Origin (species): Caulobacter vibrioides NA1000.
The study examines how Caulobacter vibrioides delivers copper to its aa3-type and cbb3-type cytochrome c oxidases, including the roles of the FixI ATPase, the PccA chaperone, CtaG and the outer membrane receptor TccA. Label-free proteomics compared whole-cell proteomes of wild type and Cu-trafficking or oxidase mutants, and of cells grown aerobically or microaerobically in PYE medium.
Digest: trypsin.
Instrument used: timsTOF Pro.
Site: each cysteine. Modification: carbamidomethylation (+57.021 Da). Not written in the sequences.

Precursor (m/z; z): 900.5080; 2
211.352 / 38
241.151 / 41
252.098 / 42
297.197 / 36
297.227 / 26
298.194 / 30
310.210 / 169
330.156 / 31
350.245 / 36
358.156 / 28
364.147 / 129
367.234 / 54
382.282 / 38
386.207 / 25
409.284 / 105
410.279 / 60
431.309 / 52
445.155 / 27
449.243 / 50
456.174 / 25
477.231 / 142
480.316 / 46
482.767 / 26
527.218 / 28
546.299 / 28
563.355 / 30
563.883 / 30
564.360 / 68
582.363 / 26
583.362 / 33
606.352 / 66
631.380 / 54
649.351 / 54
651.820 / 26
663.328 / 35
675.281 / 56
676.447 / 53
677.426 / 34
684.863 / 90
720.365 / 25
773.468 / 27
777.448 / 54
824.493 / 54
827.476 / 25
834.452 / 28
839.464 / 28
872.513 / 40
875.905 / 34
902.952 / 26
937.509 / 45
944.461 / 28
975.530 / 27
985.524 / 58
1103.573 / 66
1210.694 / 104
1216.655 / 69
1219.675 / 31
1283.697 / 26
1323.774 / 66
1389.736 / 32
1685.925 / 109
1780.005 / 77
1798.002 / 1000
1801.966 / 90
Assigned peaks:
ion	m/z
y10	1210.694
y11	1323.774
b3	364.147
b4	477.231
Leading candidate: FTDILPIEHIYALVR
Confidence: low, 60%
Close rivals: anything else (low, 40%)
Neutral mass: 1799.001 Da